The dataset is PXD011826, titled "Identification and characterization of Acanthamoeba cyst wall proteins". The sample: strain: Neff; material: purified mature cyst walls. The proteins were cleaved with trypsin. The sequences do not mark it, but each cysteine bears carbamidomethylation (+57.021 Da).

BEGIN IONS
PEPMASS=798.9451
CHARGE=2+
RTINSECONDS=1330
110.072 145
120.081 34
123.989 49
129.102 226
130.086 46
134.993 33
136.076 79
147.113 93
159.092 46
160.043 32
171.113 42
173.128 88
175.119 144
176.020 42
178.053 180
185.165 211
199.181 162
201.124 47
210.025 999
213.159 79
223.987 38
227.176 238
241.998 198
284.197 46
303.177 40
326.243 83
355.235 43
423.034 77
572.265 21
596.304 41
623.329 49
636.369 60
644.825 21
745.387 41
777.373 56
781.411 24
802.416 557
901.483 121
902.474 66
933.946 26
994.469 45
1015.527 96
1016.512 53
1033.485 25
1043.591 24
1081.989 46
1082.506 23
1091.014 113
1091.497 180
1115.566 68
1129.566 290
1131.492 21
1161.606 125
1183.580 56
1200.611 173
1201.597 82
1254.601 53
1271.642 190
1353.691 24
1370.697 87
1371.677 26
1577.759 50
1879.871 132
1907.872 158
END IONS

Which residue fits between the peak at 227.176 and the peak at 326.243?
The interval measures 99.067 and matches valine (V), residue mass 99.068.

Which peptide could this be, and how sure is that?
LIVAANNVGSNQLQR (confidence 99%)

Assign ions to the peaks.
y1 (175.119) | a2 (199.181) | b2 (227.176) | internal IVA (284.197) | y2 (303.177) | b3 (326.243) | internal IVAA (355.235) | y6 (745.387) | y7 (802.416) | y8 (901.483) | y9 (1015.527) | y10 (1129.566) | y11-NH3 (1183.580) | y11 (1200.611) | y12 (1271.642) | y13-NH3 (1353.691) | y13 (1370.697)

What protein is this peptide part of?
Ribosomal protein L10, putative (ACA1_271380, L8GPQ3), residues 29 to 43.

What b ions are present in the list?
b2 and b3.

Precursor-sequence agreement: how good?
Using the theoretical m/z of 798.9445, one obtains an error of +0.8 ppm.

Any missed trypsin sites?
No site was missed.